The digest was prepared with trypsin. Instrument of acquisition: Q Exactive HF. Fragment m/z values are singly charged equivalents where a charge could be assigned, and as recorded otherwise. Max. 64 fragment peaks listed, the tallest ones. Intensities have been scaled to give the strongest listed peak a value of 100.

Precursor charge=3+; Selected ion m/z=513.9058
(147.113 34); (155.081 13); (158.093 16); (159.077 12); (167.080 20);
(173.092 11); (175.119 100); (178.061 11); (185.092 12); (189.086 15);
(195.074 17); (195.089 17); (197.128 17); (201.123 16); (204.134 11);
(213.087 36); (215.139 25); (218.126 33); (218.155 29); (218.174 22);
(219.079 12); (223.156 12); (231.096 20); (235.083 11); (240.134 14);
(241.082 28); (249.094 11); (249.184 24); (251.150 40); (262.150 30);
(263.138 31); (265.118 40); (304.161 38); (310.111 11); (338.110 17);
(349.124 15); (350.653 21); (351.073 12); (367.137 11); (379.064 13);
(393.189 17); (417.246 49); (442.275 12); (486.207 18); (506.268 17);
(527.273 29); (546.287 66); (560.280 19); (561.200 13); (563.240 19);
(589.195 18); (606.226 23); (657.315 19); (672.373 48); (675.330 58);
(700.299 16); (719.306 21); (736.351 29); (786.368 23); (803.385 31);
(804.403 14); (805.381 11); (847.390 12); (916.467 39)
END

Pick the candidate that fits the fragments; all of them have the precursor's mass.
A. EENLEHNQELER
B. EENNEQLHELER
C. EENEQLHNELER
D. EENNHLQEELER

The answer is D. How many b and y ions does each candidate match? 4 for A, 5 for B, 4 for C and 8 for D.

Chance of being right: 99%
Assignments: y1 (175.119), y4 (546.287), y5 (675.330), y3 (417.246), y7 (916.467), y2 (304.161), y6 (803.385), y8^2+ (527.273), b2-18 (241.082), y6-17 (786.368), b5-18 (606.226), b6-18 (719.306), a2 (231.096), y5-18 (657.315), y6-18^2+ (393.189), y1-17 (158.093)